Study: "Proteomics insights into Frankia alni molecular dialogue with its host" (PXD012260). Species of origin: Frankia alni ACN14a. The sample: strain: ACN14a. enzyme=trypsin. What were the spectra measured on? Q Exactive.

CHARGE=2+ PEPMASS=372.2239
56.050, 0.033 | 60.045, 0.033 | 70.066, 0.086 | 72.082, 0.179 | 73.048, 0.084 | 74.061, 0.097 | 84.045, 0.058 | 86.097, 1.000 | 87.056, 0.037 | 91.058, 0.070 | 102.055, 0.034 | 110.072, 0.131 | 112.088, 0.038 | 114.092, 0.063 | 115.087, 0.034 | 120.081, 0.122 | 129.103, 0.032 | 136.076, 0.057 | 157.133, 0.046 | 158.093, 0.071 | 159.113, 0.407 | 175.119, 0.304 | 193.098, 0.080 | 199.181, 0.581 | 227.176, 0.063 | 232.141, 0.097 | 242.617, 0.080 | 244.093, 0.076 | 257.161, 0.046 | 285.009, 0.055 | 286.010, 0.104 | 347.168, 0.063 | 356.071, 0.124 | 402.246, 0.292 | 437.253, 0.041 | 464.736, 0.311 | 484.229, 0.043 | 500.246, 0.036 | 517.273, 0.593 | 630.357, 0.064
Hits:
#1 LIDGAVR (prob. 80%)
#2 LLDLGGR (prob. 20%)
More than one sequence is compatible with the scan.
Fragment assignments for the leading candidate:
ion	m/z
imm V	72.08
imm L/I	86.10
imm R-NH3	112.09
y1-NH3	158.09
y1	175.12
a2	199.18
b2	227.18
DGA internal	244.09
y2-NH3	257.16
y4	402.25
y5-NH3	500.25
y5	517.27
y6	630.36